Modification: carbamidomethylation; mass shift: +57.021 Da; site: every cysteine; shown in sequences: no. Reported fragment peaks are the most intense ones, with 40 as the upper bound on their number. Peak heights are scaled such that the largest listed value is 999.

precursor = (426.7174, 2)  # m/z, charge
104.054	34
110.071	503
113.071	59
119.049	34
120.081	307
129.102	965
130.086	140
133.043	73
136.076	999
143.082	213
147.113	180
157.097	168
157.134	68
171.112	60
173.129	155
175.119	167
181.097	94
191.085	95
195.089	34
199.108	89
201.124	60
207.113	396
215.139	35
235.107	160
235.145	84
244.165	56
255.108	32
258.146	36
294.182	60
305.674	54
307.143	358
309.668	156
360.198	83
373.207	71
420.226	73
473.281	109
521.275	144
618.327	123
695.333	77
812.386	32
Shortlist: {"YAPTICK": "very strong, 99%"}
Monoisotopic mass: 851.4211 Da; Mass error: -1.0 ppm; Intensity explained: 61%; Cleavages seen: 5 of 6; Precursor neutral mass: 851.420 Da; Stretches of unproven order: Y1-A2
Peak labels:
  129.102 y1-H2O
  130.086 y1-NH3
  133.043 imm(C(cam))
  136.076 imm(Y)
  147.113 y1
  171.112 internal-PT-CO
  181.097 internal-PT-H2O
  199.108 internal-PT
  207.113 a2
  215.139 internal-TI
  235.107 b2
  307.143 y2
  309.668 y5^2
  420.226 y3
  521.275 y4
  618.327 y5

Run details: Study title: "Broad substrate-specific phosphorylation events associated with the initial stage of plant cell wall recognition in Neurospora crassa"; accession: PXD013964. Derived from Neurospora crassa. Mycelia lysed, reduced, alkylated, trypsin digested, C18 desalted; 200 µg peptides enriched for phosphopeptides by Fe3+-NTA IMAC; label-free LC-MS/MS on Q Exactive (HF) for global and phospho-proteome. Sample details: strain: FGSC 2489; genotype: wild type; medium: Vogel's salts, pre-grown on 2% sucrose; treatment: glucomannodextrins; dose: 2 mM; time: 2 minute. Cleavage enzyme: trypsin.